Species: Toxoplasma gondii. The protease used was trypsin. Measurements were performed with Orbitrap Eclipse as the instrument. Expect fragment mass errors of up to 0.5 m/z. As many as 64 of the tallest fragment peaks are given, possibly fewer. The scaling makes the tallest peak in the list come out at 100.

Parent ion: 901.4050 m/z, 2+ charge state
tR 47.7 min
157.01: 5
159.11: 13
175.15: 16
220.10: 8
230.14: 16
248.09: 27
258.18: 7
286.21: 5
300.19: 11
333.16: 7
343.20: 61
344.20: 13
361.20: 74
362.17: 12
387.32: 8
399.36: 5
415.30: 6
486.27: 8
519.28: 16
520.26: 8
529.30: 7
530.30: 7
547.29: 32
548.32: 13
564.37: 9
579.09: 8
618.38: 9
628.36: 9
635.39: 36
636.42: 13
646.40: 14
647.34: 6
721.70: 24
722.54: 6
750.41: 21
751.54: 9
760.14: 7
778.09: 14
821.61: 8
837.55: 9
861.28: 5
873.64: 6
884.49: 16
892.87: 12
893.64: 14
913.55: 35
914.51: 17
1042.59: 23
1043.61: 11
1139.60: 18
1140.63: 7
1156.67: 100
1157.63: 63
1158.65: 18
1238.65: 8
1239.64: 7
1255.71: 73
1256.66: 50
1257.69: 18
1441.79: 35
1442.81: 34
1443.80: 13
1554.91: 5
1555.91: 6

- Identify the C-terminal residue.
  The residue is arginine (R).

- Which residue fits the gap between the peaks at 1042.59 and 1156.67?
  Measured gap 114.08 versus residue mass 114.04: a match to asparagine (N).

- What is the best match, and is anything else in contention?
  C[+57.0215]SLWVNEYDAC[+57.0215]TKR (secure, 99%)

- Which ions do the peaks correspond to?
  y9	1156.67
b3	361.20
y10	1255.71
y9 M+1	1157.63
b3-H2O	343.20
y10 M+1	1256.66
y5	635.39
y11	1441.79
y7	913.55
y11 M+1	1442.81
b4	547.29
b2	248.09
y11^2+	721.70
y8	1042.59
y6	750.41
y9-NH3 or a9	1139.60
y7 M+1	914.51
a4	519.28
y1	175.15
b2-H2O	230.14
b5	646.40
y12^2+	778.09
y5 M+1	636.42
immonium W	159.11
b4 M+1	548.32
b3 M+1	362.17
y8 M+1	1043.61
y4	564.37
y6 M+1	751.54
b5-H2O	628.36
a5 or y5-NH3	618.38
y9^2+	579.09
b10 or y10-NH3	1238.65
y3-NH3	387.32
a2	220.10
y13^2+	821.61
b4-NH3	530.30
b4-H2O	529.30
a3	333.16
y12 M+1	1555.91
b5 M+1	647.34
y2-NH3	286.21
y12	1554.91

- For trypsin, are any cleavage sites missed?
  Yes, 1: after K13.